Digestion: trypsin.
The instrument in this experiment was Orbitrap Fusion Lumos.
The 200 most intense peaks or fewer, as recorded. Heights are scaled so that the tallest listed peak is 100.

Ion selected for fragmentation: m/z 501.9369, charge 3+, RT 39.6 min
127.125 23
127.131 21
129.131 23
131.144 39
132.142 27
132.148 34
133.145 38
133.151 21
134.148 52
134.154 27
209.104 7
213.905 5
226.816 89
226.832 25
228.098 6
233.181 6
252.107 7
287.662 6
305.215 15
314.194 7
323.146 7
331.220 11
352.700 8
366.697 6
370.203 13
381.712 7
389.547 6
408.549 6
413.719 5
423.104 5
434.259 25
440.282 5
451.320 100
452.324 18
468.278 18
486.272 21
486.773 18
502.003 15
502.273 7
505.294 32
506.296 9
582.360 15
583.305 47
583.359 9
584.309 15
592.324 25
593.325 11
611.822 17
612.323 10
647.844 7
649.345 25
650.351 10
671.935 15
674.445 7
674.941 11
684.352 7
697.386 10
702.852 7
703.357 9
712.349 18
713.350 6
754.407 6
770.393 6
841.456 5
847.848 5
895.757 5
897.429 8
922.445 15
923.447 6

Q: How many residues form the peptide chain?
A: The peptide is 9 residues long.

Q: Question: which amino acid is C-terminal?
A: K = lysine.

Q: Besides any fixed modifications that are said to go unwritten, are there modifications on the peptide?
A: Yes, it is modified: a TMTpro tag on the N-terminus, deamidation on N7 and a TMTpro tag on K9.

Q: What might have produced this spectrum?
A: [+304.2071]-EASGTGN[+0.9840]MK[+304.2071]
Certainty: 99%
Alternative assignments: -

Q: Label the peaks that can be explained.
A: 451.32: y1, 134.15: reporter, 131.14: reporter, 133.15: reporter, 132.15: reporter, 505.29: b2, 134.15: reporter, 132.14: reporter, 434.26: b1, 592.32: b3, 649.35: b4, 127.13: reporter, 129.13: reporter, 127.13: reporter, 133.15: reporter, 452.32: y1 iso1, 582.36: y2, 305.22: whole tag, 922.45: b7, 593.33: b3 iso1, 697.39: y3, 650.35: b4 iso1, 506.30: b2 iso1, 583.36: y2 iso1, 754.41: y4, 923.45: b7 iso1

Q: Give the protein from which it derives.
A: Glycogen phosphorylase, muscle form (PYGM, P00489, Oryctolagus cuniculus), residues 673 to 681.

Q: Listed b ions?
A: b1, b2, b3, b4 and b7.